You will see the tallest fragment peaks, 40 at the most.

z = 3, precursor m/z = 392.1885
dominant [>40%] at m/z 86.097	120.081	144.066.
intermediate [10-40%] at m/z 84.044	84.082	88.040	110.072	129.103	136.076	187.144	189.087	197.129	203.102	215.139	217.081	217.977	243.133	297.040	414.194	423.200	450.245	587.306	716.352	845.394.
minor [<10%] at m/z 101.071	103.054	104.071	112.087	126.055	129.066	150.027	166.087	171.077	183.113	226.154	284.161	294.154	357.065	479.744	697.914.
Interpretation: DTIEEHRQF
Conf.: near certain
Other candidates: none in contention
Modifications: none; Elemental formula: C50H75N15O18; Error: +1.9 ppm; Explained intensity: 69%; From protein: Tryptophan--tRNA ligase, cytoplasmic (WARS1, P23381); Protein's organism: Homo sapiens
Ion assignments: {"120.081": "F immonium", "86.097": "L/I immonium", "189.087": "a2", "587.306": "y4", "215.139": "internal TI", "845.394": "y6", "110.072": "H immonium", "716.352": "y5", "88.040": "a1", "243.133": "internal IE", "450.245": "y3", "84.044": "E-H2O immonium", "187.144": "internal TI-CO", "197.129": "internal TI-H2O", "217.081": "b2", "414.194": "y6-H2O²⁺", "423.200": "y6²⁺", "166.087": "y1", "101.071": "Q immonium", "479.744": "y7²⁺", "294.154": "y4²⁺", "112.087": "R-NH3 immonium"}

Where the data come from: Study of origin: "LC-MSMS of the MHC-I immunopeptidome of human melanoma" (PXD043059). Origin (species): Homo sapiens. The sample: extract: MHC class I immunoprecipitated peptides. Take into account that no protease digestion was applied to these peptides. The mass spectrometer used for acquisition was orbitrap.